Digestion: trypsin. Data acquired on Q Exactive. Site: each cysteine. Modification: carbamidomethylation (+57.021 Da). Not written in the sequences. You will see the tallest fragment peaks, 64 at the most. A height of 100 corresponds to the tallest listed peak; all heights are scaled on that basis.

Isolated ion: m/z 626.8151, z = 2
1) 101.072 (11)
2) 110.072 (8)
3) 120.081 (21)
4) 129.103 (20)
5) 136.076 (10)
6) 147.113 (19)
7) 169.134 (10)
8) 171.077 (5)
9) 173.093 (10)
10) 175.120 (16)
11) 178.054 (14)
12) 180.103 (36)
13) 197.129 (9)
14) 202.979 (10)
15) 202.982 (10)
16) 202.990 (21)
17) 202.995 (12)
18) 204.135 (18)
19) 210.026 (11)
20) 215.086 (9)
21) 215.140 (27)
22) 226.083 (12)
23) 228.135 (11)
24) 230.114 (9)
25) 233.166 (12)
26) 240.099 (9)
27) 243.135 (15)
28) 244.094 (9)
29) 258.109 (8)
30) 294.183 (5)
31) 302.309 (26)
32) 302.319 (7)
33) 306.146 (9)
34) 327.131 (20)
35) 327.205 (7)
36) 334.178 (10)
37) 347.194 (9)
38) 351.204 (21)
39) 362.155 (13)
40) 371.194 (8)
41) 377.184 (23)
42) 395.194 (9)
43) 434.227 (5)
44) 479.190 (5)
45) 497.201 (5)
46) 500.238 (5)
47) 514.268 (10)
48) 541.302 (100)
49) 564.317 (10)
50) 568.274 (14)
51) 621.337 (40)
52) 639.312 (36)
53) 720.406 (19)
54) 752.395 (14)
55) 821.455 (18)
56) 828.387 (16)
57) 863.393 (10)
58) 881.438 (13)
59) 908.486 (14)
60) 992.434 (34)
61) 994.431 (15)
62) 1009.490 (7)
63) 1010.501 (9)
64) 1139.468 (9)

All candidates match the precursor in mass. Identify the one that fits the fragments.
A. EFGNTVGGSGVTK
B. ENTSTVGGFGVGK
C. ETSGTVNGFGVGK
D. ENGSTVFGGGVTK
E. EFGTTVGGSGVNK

B, peptide ENTSTVGGFGVGK.

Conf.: near certain, 99%
Fragment matches:
120.081	immonium F
129.103	y1-H2O
147.113	y1
204.135	y2
226.083	b2-H2O
244.094	b2
327.131	b3-H2O
564.317	y6
621.337	y7
720.406	y8
821.455	y9
908.486	y10